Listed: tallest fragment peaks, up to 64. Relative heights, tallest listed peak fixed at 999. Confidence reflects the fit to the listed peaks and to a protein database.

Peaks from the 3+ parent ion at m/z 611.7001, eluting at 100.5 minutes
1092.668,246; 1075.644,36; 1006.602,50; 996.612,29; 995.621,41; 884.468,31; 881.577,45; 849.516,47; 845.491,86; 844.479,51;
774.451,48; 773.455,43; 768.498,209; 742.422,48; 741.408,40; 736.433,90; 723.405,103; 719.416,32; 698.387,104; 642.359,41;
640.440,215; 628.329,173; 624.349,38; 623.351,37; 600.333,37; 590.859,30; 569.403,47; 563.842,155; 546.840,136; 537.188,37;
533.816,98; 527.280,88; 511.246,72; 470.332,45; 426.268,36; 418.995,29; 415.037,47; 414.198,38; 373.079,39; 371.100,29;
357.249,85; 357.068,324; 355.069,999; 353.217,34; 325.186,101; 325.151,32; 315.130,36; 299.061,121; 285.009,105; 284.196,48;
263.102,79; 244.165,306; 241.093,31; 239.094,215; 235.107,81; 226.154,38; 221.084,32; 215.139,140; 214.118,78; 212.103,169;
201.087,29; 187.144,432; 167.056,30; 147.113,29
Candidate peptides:
- TIAQ(+0.98)GGVLPNIQAVLLPK (secure)
Modified residues: deamidation on Q4; Explained intensity: 44%; Backbone bonds with an ion: 13 of 17
Annotation: 147.113 y1, 187.144 a2, 214.118 internal GGV, 215.139 b2, 226.154 y2-H2O, 244.165 y2, 284.196 internal AVL, 315.130 internal AQ(+0.98)GG, 325.186 internal LPN, 357.249 y3, 470.332 y4, 511.246 b6-H2O, 546.840 y10^2+, 569.403 y5, 600.333 a7, 623.351 internal PNIQAV, 628.329 b7, 640.440 y6, 723.405 b8-H2O, 741.408 b8, 768.498 y7, 774.451 y15^2+, 881.577 y8, 995.621 y9, 1075.644 y10-NH3, 1092.668 y10

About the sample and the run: The sample analysed here came from Homo sapiens. Conditions of this sample: strain: NB4; material: cells; medium: RPMI-1640; method: label-free nanoLC-MS/MS, Q Exactive, Top10 HCD. Fragmentation technique: HCD.